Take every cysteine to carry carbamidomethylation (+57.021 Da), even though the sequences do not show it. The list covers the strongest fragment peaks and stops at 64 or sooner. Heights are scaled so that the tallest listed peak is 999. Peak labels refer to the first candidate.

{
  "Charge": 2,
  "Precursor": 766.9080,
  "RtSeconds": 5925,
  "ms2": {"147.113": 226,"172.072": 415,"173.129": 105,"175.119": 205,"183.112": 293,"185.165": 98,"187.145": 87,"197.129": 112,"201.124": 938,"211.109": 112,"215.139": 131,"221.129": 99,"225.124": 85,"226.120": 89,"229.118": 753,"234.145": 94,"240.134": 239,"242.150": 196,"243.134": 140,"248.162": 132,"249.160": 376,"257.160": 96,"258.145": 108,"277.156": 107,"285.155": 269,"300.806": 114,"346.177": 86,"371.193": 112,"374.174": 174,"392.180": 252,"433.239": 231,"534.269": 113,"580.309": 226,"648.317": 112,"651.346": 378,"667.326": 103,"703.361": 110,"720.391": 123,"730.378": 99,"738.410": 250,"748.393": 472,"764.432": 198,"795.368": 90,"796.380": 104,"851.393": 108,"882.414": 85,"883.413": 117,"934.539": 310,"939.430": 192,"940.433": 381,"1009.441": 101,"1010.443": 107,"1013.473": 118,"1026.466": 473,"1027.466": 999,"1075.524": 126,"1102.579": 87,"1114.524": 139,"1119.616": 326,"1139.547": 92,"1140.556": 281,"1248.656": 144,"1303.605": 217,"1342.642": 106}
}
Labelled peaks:
m/z 147.11: y1 +K
m/z 248.16: y2 +T
m/z 433.24: y4 +GQ
m/z 580.31: y5 +F
m/z 651.35: y6 +A
m/z 764.43: y7 +I
m/z 934.54: y9 +GL
m/z 1119.62: y11 +GQ
m/z 1248.66: y12 +E
m/z 172.07: b2 +GN
m/z 285.16: b3 +L
m/z 1102.58: y11-NH3
m/z 1140.56: b12-NH3
m/z 257.16: a3
Assignment: GNLEGQGLIAFGQTK [high]
Modifications: none | Chemical formula: C67H109N19O22 | Bonds covered: 10 of 14 | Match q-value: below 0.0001 | Taxon: Rattus norvegicus | Order not shown by the fragments: G1-N2, G5-Q6, G7-L8, G12-Q13
Likely interfering peptide: EVYLSGSFNNWSK, charge 2, m/z 765.86; its peaks: b2 229.12, y2 234.15, b3 392.18, y4 534.27, y7 882.41, b8 883.41, y8 939.43, y9 1026.47, y10 1139.55

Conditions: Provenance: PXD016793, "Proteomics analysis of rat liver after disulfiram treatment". Sample origin: Rattus norvegicus. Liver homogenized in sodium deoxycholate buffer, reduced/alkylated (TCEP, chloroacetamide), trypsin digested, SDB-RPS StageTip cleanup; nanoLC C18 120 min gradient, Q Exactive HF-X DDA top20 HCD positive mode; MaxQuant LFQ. Recorded for this sample: strain: Sprague-Dawley; material: liver; treatment: disulfiram; dose: 100 mg/kg body weight; medium: standard diet; time: 12 weeks. The protease here was trypsin. Fragmentation | HCD.